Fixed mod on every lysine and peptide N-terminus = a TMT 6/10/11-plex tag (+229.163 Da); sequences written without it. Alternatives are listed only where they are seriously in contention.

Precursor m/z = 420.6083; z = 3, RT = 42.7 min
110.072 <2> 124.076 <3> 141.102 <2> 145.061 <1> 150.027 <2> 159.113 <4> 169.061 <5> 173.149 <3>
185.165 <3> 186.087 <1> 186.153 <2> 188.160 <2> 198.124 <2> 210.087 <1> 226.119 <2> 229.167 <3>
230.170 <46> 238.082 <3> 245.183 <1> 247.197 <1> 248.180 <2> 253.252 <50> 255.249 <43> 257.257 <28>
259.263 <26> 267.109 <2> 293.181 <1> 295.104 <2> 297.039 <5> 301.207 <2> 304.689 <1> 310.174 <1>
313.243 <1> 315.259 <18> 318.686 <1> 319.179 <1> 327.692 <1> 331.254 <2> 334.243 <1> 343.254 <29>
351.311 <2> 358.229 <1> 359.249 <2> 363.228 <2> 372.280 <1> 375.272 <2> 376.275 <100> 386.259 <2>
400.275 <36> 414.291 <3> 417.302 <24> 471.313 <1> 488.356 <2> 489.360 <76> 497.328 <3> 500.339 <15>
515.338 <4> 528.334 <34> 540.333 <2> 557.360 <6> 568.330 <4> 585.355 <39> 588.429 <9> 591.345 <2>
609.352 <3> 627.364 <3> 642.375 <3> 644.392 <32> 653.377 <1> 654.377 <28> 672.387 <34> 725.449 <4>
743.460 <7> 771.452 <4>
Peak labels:
376.28: y(1) +K
489.36: y(2) +I
245.18: y(2) 2+
588.43: y(3) +V
343.25: b(1) +I
400.28: b(2) +G
528.33: b(3) +Q
585.36: b(4) +G
672.39: b(5) +S
771.45: b(6) +V
359.25: y(1)-NH3
358.23: y(5)-NH3 2+
568.33: b(4)-NH3
654.38: b(5)-H2O
315.26: a(1)
372.28: a(2)
500.34: a(3)
557.36: a(4)
644.39: a(5)
743.46: a(6)
145.06: int(GS)
186.09: int(GQ)
230.17: whole tag
Call: IGQGSVIK
ID confidence: 99%
Formula: C51[13C]8H104N12[15N]2O15
Monoisotopic mass: 1258.8015 Da
Error: +1.3 ppm
Matched intensity: 66%
Bonds covered: 7 of 7
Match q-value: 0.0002

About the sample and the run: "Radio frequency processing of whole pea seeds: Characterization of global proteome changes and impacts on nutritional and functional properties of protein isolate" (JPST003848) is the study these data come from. Source organism: Lathyrus oleraceus subsp. oleraceus. The digesting enzyme was trypsin. Acquisition instrument: Q Exactive.